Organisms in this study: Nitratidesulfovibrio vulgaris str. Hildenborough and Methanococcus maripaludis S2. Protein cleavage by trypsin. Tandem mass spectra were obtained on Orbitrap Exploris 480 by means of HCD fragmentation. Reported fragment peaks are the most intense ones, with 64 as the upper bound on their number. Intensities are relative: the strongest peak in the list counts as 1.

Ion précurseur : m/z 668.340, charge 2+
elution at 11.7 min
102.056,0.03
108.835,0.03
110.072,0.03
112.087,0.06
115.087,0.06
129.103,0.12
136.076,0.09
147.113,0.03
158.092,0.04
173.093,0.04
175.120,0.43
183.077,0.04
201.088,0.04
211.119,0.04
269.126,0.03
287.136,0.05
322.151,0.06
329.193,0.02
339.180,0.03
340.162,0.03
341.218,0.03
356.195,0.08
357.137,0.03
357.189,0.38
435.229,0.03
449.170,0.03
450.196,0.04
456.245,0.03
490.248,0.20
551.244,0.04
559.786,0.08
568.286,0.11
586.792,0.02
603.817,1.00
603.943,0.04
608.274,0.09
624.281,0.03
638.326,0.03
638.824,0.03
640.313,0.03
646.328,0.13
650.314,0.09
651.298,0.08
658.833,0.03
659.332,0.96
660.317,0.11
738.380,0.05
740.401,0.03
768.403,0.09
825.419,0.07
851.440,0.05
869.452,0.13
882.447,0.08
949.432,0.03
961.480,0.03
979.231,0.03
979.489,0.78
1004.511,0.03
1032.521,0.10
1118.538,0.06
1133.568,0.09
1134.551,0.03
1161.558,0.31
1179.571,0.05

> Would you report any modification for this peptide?
Negative.

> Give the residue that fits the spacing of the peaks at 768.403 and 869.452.
The spacing comes out at 101.049. That corresponds to threonine (T), residue mass 101.048.

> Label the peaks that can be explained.
y1 +R 175.120 | y6 738.380 | y7 +S 825.419 | y9 +PG 979.489 | y9^2 490.248 | y11^2 +AR 603.817 | b2 +EA 201.088 | b3 +R 357.189 | b8 768.403 | b9 +T 869.452 | b9^2 435.229 | b10 +Y 1032.521 | b11 +E 1161.558 | y1-NH3 158.092 | y2-NH3 287.136 | y3-NH3 450.196 | y4-NH3 551.244 | y9-H2O 961.480 | y10-NH3^2 559.786 | b2-H2O 183.077 | b3-H2O 339.180 | b3-NH3 340.162 | b9-H2O 851.440 | a1 102.056 | a2 173.093 | a3 329.193 | a11 1133.568 | p-H2O^2 659.332 | immonium R-NH3 112.087 | immonium Y 136.076

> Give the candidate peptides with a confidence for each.
EARPGSGITYER [99%]

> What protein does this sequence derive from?
ABC transporter, periplasmic substrate-binding protein (DVU_2384, Q729G7, Nitratidesulfovibrio vulgaris), residues 232 to 243.

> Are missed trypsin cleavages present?
None.